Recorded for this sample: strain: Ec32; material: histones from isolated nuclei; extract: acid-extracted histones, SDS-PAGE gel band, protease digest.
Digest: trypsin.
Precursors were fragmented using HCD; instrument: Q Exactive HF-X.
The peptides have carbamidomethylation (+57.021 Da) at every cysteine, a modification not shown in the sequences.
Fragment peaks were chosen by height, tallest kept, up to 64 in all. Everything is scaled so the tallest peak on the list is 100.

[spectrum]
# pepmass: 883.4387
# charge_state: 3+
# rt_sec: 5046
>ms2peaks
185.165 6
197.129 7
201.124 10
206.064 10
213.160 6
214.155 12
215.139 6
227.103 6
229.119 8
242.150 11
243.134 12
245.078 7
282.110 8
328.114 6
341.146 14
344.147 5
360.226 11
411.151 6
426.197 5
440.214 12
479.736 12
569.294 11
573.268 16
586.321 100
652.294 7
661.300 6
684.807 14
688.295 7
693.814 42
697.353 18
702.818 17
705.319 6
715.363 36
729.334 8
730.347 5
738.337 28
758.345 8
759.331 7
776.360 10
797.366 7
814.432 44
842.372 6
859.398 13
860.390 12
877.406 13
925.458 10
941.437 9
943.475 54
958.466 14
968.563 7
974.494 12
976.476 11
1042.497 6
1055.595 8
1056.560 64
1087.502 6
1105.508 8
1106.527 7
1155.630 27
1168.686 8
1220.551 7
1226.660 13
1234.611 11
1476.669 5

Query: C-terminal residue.
K, that is, lysine.

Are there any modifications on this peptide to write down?
No modifications to list.

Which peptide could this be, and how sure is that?
QLSNFDATVEDTTAVLEVEPENVK
Match confidence: 0.99

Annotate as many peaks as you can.
int. VL-CO (185.17) | int. LS (201.12) | int. VL (213.16) | a2 (214.16) | int. LE-CO (215.14) | int. EP (227.10) | int. VE (229.12) | b2 (242.15) | int. LE (243.13) | int. ED (245.08) | int. PEN (341.15) | int. VED (344.15) | y3 (360.23) | b4-NH3 (426.20) | int. PENV (440.21) | y5-NH3 (569.29) | b5-NH3 (573.27) | y5 (586.32) | b6-NH3 (688.30) | y6-H2O (697.35) | b6 (705.32) | y6 (715.36) | b7-H2O (758.35) | b7-NH3 (759.33) | b7 (776.36) | y7 (814.43) | b8-H2O (859.40) | b8 (877.41) | y8-H2O (925.46) | y8 (943.48) | b9-H2O (958.47) | b9 (976.48) | y9 (1056.56) | b10-H2O (1087.50) | y10 (1155.63) | b11 (1220.55) | y11 (1226.66)